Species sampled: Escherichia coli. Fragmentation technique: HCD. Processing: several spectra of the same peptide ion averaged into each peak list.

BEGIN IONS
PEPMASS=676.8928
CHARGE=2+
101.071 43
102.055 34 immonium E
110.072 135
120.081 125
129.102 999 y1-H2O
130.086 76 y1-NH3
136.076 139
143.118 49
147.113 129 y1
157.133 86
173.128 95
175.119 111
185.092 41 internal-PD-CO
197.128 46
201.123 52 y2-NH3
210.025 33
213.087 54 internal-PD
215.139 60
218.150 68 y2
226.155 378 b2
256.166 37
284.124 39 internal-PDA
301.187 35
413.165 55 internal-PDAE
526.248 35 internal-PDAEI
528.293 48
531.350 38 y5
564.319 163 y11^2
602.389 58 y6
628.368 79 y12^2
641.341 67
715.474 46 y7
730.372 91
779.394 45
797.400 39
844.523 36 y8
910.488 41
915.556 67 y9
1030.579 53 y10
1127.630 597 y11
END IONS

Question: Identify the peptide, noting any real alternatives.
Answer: PKPDAEIASLLAK
Match confidence: 99%
Alternative assignments: none in contention

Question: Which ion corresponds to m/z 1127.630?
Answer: The identity of the m/z 1127.630 peak is y11: the last 11 residues (PDAEIASLLAK), charge 1+.

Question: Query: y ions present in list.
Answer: y1, y2, y5, y6, y7, y8, y9, y10, y11 and y12.

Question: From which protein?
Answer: Uncharacterized protein YbcH (ybcH, P37325), residues 259 to 271.

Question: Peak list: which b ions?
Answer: b2.